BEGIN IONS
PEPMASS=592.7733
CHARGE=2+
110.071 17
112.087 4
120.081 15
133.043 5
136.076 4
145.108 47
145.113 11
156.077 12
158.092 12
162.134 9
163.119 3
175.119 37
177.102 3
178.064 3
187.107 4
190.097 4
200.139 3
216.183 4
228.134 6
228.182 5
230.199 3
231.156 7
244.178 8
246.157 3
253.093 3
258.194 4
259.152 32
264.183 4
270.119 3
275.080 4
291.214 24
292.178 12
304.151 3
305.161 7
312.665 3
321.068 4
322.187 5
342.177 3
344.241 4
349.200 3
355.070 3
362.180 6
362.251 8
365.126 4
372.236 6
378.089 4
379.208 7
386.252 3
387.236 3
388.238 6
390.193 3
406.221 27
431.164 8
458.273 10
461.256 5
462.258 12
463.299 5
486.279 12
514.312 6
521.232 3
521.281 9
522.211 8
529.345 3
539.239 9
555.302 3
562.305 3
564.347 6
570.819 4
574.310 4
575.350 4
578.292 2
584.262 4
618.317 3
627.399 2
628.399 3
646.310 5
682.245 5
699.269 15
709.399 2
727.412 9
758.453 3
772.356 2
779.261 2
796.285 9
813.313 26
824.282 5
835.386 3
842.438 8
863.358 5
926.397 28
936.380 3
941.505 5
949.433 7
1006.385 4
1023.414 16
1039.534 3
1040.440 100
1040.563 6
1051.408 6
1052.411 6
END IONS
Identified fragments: 175.119 y(1), 322.187 y(2), 379.208 y(3), 539.239 y(4), 699.269 y(5), 813.313 y(6), 926.397 y(7), 259.152 b(1), 372.236 b(2), 486.279 b(3), 646.310 b(4), 863.358 b(6), 158.092 y(1)-NH3, 305.161 y(2)-NH3, 362.180 y(3)-NH3, 521.232 y(4)-H2O, 522.211 y(4)-NH3, 682.245 y(5)-NH3, 796.285 y(6)-NH3, 231.156 a(1), 344.241 a(2), 618.317 a(4), 584.262 prec-NH3 2+, 365.126 int C(+57.02)GF, 378.089 int C(+57.02)C(+57.02)G, 112.087 R-NH3 immonium, 120.081 F immonium, 133.043 C(cam) immonium, 145.108 whole tag
Match: (+144.10)-NLNC(+57.02)C(+57.02)GFR
How sure: 99%
Modified residues: an iTRAQ 4-plex tag on the N-terminus, carbamidomethylation on C4 and carbamidomethylation on C5
Precursor mass error: -2.3 ppm
Bond coverage: 7 of 7
From protein: Tetraspanin-13 (Tspan13, Q9D8C2)
Location: 125-132
Taxon: Mus musculus
Residues whose order the peaks leave open: none

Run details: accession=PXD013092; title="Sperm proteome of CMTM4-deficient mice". Sample from Mus musculus. Experimental condition: material: sperm; itraq mix: Cmtm4 knockout and wild type. Proteins were cut into peptides with trypsin. Instrument used: Q Exactive.